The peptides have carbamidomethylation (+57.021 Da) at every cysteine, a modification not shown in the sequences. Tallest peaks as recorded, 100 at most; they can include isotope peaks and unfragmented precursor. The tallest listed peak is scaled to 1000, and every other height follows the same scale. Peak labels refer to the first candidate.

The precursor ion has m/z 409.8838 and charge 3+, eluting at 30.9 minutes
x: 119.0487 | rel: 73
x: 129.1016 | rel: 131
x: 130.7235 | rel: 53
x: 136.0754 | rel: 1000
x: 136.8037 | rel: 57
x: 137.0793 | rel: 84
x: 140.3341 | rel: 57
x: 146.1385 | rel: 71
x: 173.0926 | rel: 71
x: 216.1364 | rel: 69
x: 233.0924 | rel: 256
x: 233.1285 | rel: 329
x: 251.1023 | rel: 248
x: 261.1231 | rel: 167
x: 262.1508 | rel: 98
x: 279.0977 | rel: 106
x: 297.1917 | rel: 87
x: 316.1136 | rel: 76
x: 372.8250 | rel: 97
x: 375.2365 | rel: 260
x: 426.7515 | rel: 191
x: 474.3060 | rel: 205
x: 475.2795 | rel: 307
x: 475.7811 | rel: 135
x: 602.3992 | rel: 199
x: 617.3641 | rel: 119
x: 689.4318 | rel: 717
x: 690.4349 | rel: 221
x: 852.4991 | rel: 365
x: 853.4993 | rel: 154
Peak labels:
262.15 → y2 +SR
375.24 → y3 +L
474.31 → y4 +V
602.40 → y5 +K
689.43 → y6 +S
852.50 → y7 +Y
426.75 → y7^2+
475.28 → y8^2+ +P
279.10 → b2 +YD
251.10 → a2
216.14 → int. SK
233.13 → int. PY-CO
261.12 → int. PY
136.08 → Imm-Y
137.08 → Imm-Y iso1
475.78 → y8^2+ iso1
690.43 → y6 iso1
853.50 → y7 iso1
Rank 1: YDPYSKVLSR
Conf.: confident
Modifications: none
Formula: C56H86N14O17
Precursor error: +0.0 ppm
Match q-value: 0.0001
Protein match: 2-(3-amino-3-carboxypropyl)histidine synthase subunit 1 (DPH1, Q9BZG8)

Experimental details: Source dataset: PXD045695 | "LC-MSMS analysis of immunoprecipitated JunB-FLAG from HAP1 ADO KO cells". Sample source (organism): Homo sapiens. Sample details: strain: HAP1; material: cells; genotype: ADO knockout, transfected with JUNB-FLAG plasmid; health: chronic myelogenous leukemia derived cell line; treatment: non-targeting control siRNA; dose: 25 nM siRNA; medium: IMDM; extract: JUNB-FLAG immunoprecipitation (Flag-Trap), Arg-C digest. Fragmentation by HCD; spectra measured on Orbitrap Eclipse.